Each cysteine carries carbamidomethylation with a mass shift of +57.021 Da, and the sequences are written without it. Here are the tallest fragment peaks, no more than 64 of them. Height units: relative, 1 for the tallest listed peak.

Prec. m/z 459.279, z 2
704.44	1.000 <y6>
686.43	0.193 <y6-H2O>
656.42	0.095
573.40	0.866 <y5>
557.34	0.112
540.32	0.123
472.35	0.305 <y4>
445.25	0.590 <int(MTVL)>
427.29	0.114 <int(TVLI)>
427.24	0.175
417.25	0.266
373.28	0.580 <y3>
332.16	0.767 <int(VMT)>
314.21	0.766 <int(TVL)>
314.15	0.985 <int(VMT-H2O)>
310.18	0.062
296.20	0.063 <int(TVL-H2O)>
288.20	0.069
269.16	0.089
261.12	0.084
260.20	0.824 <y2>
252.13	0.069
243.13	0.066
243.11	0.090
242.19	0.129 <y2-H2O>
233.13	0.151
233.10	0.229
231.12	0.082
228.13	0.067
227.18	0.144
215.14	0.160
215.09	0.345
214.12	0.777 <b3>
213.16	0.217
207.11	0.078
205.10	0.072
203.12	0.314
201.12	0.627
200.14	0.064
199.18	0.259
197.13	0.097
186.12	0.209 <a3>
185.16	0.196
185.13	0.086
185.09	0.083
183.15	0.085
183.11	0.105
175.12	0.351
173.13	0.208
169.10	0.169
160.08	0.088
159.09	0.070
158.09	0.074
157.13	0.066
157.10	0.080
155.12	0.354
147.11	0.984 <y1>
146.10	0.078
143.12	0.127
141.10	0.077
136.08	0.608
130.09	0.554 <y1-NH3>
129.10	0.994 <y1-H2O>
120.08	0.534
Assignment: GGVMTVLIK, 99%
Modified residues: none; Chemical formula: C41H76N10O11S; Calculated mass: 916.5416 Da; Explained intensity: 58%; Bond coverage: 6 of 8; Taxon: Homo sapiens; Observed mass: 916.543 Da; Specificity: one end was not made by the enzyme

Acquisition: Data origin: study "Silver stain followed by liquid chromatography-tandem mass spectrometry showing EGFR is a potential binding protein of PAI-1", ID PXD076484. Sample origin: Homo sapiens. Anti-Flag affinity gel immunoprecipitation from Panc-1 lysates, Flag-peptide elution, gel electrophoresis with silver stain, LC-MS/MS on Q Exactive Plus. Sample details: strain: Panc-1; material: pancreatic ductal adenocarcinoma cells; treatment: pull-down with bait Flag-PAI-1; extract: anti-Flag immunoprecipitate. Proteins were digested with trypsin. The instrument was Q Exactive Plus, and the fragmentation method was HCD.